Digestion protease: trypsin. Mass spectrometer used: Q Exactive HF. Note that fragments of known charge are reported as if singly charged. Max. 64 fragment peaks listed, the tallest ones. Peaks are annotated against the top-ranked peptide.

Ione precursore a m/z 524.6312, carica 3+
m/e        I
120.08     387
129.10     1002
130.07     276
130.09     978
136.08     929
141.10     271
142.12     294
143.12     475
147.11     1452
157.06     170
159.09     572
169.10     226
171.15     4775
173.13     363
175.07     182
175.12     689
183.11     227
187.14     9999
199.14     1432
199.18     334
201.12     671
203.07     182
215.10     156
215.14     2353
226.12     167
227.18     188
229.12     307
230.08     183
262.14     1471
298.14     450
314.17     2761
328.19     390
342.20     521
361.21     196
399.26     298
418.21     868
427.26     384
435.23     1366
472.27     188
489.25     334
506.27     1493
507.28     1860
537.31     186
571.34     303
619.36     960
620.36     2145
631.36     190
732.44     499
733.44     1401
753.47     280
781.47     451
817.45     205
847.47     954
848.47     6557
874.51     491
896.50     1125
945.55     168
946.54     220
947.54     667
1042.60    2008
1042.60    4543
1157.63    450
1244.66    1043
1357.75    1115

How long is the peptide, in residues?
14 residues.

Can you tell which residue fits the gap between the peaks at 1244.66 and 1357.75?
Delta = 113.09; match: leucine or isoleucine (L/I) (residue mass 113.08).

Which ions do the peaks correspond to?
147.11 [y1], 262.14 [y2], 361.21 [y3], 571.34 [y5], 874.51 [y7], 945.55 [y8], 1042.60 [y9], 1157.63 [y10], 1244.66 [y11], 1357.75 [y12], 215.14 [b2], 129.10 [y1-H2O], 130.09 [y1-NH3], 187.14 [a2], 328.19 [int LVD], 472.27 [int PAFR], 120.08 [imm(F)]

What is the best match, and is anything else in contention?
TLLSDPAFRPLVDK (99%)